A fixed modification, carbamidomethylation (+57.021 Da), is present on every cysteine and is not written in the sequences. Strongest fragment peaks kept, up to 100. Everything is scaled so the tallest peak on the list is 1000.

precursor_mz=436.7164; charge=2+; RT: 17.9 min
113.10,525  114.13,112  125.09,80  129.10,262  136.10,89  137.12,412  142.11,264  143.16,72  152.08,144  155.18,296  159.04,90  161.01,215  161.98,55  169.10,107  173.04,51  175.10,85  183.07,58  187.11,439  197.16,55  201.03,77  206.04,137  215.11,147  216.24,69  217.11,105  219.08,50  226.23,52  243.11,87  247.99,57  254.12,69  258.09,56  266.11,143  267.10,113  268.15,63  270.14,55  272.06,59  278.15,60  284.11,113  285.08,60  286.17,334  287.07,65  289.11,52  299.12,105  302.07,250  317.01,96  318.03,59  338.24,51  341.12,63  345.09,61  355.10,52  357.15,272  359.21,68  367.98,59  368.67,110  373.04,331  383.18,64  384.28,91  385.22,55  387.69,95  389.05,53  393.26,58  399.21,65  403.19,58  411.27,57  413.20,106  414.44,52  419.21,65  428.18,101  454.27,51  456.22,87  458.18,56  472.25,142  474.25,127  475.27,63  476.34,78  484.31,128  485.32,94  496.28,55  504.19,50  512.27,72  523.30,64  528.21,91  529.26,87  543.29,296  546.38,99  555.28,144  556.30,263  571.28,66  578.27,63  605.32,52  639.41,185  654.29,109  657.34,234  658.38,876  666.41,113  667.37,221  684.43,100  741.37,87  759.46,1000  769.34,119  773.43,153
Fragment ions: 155.18 y1, 286.17 y2, 357.15 y3, 472.25 y4, 543.29 y5, 658.38 y6, 759.46 y7, 215.11 b2, 137.12 y1-18, 454.27 y4-18, 741.37 y7-18, 197.16 b2-18, 383.18 b4-18, 187.11 a2
Match: LTDADAMK(+8)
ID confidence: confident, 99%
Alternative assignments: none close
Chemical formula: C29[13C]6H61N7[15N]2O14S
Theoretical neutral mass: 871.4201 Da
Explained intensity: 33%
Bond coverage: 7 of 7
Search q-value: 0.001
Protein: ATP synthase F(1) complex subunit alpha, mitochondrial (ATP5F1A, P25705)
Location: 263-270

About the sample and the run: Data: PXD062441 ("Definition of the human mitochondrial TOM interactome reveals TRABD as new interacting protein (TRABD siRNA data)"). The biological source of the sample is Homo sapiens. The study maps the human mitochondrial TOM complex interactome and identifies TRABD as a new interactor. In this dataset, HEK293 cells were treated with TRABD siRNA or non-targeting siRNA, SILAC labelled, and lysates were mixed to measure the effect of TRABD knockdown on the cellular proteome, in four biological replicates with a label switch. Sample conditions: strain: HEK293 Flp-In T-REx; material: whole cell lysate; medium: SILAC DMEM high glucose with 10% dialyzed FBS; time: 72 h after siRNA transfection; silac mix: TRABD siRNA versus non-targeting siRNA. The enzyme used for digestion was trypsin. MS/MS on Orbitrap Ascend, fragmentation by HCD. Fragments were measured at unit resolution, so match them within 0.5 m/z.